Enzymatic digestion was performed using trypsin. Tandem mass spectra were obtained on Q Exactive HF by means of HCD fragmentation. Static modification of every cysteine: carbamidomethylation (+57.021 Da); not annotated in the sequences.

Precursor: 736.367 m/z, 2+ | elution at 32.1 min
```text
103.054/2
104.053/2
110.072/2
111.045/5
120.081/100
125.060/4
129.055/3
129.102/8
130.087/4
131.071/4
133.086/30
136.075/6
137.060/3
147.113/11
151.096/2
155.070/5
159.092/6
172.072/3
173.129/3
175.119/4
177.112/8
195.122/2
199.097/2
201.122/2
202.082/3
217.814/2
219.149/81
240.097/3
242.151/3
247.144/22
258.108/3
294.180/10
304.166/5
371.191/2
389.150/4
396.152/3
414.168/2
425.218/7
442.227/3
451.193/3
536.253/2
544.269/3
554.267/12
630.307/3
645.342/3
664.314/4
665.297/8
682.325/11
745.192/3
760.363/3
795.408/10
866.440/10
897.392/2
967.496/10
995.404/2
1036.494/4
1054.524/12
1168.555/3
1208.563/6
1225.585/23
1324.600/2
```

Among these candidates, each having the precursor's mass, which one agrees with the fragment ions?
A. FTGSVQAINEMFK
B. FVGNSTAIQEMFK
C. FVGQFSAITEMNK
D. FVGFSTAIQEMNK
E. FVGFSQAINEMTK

FVGNSTAIQEMFK (B).

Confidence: 99%
Peak labels: 120.081: imm F; 219.149: a2; 1225.585: y11; 247.144: b2; 1054.524: y9; 554.267: y4; 682.325: y5; 147.113: y1; 866.440: y7; 967.496: y8; 795.408: y6; 294.180: y2; 665.297: y5-17; 129.102: y1-18; 425.218: y3; 1208.563: y11-17; 304.166: b3; 1036.494: y9-18; 664.314: y5-18; 389.150: int(QEM); 130.087: y1-17; 172.072: int(GN); 258.108: int(QE); 242.151: int(IQ); 202.082: int(NS); 442.227: int(AIQE); 1168.555: y10; 240.097: int(QE-18); 536.253: y4-18; 371.191: int(IQE); 104.053: imm M